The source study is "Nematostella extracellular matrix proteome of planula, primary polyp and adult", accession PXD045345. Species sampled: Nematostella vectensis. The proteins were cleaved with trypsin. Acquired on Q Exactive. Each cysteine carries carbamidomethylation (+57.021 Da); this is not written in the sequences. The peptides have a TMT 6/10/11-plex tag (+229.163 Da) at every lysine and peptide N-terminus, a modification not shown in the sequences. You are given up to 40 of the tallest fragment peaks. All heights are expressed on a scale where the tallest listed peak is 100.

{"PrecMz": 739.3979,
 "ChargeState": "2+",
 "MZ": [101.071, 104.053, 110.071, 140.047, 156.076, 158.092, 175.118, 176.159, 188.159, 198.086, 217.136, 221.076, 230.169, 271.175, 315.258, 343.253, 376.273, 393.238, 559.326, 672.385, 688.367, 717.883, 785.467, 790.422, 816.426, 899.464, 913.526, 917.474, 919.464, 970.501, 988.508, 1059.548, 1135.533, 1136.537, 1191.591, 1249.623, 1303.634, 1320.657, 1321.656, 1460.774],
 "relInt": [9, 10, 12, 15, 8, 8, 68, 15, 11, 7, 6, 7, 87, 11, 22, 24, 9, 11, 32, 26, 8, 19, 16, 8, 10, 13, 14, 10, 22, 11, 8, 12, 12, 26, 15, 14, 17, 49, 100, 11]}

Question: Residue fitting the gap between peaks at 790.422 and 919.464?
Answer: It works out to 129.042, which fits glutamate (E) (residue mass 129.043).

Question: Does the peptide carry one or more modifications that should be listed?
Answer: None to report.

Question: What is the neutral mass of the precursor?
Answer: The calculation (m/z − 1.00728) × 2 returns 1476.781 Da.

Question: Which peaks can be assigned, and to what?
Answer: y1 +R at 175.118, y7 at 790.422, y8 +E at 919.464, y10 +TD at 1135.533, b1 +L at 343.253, b3 +TD at 559.326, b4 +E at 688.367, b5 +Q at 816.426, b6 +T at 917.474, b7 +A at 988.508, b8 +A at 1059.548, y1-17 at 158.092, y2-17 at 271.175, b6-18 at 899.464, b7-18 at 970.501, a1 at 315.258, Imm-Q at 101.071, Imm-M at 104.053, intact tag at 230.169

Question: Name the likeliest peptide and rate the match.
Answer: LTDEQTAAMIR 0.99

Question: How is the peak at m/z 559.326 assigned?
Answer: You are looking at b3 at m/z 559.326, which corresponds to the first 3 residues (LTD), charge 1+.

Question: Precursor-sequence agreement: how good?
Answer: Since the calculated m/z is 739.3977, the error works out to +0.2 ppm.

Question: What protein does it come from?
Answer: Argonaute 2 (U3MH35), residues 584 to 594; it is shared, with other genes numbering 1.